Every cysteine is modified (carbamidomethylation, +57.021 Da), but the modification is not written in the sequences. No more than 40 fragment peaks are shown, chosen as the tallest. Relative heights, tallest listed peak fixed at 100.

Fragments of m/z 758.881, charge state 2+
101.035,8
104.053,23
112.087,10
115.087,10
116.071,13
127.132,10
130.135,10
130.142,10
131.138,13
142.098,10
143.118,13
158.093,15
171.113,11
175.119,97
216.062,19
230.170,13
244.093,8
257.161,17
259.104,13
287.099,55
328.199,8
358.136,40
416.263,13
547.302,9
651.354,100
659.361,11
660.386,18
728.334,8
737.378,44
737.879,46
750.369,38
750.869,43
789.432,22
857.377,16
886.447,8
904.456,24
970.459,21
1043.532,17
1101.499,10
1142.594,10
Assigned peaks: 175.119 = y1 +R; 416.263 = y4 +AAV; 547.302 = y5 +M; 660.386 = y6 +L; 789.432 = y7 +E; 904.456 = y8 +D; 651.354 = y12²⁺; 101.035 = b1 +(carb)-G; 216.062 = b2 +D; 287.099 = b3 +A; 358.136 = b4 +A; 728.334 = b7 +VRD; 857.377 = b8 +E; 970.459 = b9 +L; 1101.499 = b10 +M; 158.093 = y1-NH3; 257.161 = y2-NH3; 328.199 = y3-NH3; 886.447 = y8-H2O; 1043.532 = y9-NH3; 1142.594 = y10-NH3; 259.104 = a3; 750.369 = precursor-NH3²⁺; 143.118 = int AV-CO; 171.113 = int AV; 104.053 = immonium M; 112.087 = immonium R-NH3; 750.869 = precursor-NH3²⁺ isotope
Peptide call: (carb)-GDAAVRDELMAAVR
Confidence in the match: high
PTMs: carbamylation on the N-terminus; Molecular formula: C61H105N21O22S; Theoretical neutral mass: 1515.7464 Da; Share of listed intensity explained: 78%; Protein match: 26S proteasome non-ATPase regulatory subunit 6 (PSMD6, Q15008); Protein's organism: Homo sapiens; Observed mass: 1515.747 Da

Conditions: Species sampled: Homo sapiens. The digesting enzyme was trypsin. Fragmentation: HCD.